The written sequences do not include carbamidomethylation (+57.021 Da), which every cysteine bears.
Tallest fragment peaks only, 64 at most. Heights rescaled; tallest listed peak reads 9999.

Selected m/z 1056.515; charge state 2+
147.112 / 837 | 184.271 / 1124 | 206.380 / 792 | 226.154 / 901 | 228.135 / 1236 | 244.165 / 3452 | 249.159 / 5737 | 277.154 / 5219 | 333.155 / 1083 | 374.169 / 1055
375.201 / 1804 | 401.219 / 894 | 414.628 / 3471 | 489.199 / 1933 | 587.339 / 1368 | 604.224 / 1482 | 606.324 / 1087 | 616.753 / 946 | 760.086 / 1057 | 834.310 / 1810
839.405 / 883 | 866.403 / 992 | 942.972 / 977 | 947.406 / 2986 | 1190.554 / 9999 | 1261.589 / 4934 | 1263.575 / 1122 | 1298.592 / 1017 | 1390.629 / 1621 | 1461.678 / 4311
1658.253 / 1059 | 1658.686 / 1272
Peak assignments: 147.112 is y1; 244.165 is y2; 587.339 is y5; 1190.554 is y10; 1261.589 is y11; 1390.629 is y12; 1461.678 is y13; 277.154 is b2; 226.154 is y2-H2O; 249.159 is a2; 228.135 is internal LN; 333.155 is internal NFA; 374.169 is internal PEF; 375.201 is internal LNF; 489.199 is internal PEFD; 604.224 is internal PEFDD
Best candidate: LYLNFAEAPEFDDTELPK - strong, 90%
Modified residues: none | Calculated mass: 2111.0099 Da | Bond coverage: 8 of 17 | Taxon: Drosophila melanogaster | Order not shown by the fragments: L1-Y2, L3-F5, P9-D13, T14-L16

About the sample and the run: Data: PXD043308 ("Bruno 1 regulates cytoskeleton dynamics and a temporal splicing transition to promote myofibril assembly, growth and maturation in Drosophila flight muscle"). organism=Drosophila melanogaster. Sample details: material: flight muscle. Proteins were proteolysed with trypsin. Spectra were recorded on Q Exactive HF using HCD fragmentation.